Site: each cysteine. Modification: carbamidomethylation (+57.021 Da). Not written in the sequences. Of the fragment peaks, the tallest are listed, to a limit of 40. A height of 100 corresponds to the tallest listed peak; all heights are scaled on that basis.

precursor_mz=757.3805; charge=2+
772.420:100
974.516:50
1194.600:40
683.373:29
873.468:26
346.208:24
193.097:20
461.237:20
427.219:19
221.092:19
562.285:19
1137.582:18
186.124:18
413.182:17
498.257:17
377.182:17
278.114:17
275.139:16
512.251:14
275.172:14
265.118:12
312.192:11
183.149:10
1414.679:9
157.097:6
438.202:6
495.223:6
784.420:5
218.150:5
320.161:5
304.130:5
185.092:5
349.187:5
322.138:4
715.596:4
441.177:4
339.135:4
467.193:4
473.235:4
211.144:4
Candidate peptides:
- VGYGYTTPLTDAGKA, probability 99%
Modifications: none
Formula: C68H104N16O23
Calculated monoisotopic mass: 1512.7460 Da
Intensity explained: 82%
Cleavages seen: 12 of 14
Organism: Mus musculus
Precursor neutral mass: 1512.746 Da
Residues the ladder does not order: P8-L9, K14-A15
Fragment assignments: {"772.420": "y8", "974.516": "y10", "1194.600": "y12", "873.468": "y9", "346.208": "y4", "193.097": "int(GY-CO)", "461.237": "y5", "427.219": "int(PLTD)", "221.092": "int(GY)", "562.285": "y6", "1137.582": "y11", "186.124": "int(GK)", "498.257": "int(PLTDA)", "377.182": "b4", "278.114": "int(GYG)", "275.172": "y3", "265.118": "int(YT)", "312.192": "int(TPL)", "183.149": "int(PL-CO)", "1414.679": "y14", "157.097": "b2", "218.150": "y2", "320.161": "b3", "304.130": "int(GYT-H2O)", "349.187": "a4", "322.138": "int(GYT)", "441.177": "int(GYGY)", "211.144": "int(PL)"}

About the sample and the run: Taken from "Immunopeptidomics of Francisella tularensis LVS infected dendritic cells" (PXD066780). These peptides were analyzed without prior protease digestion. Source instrument: Q Exactive.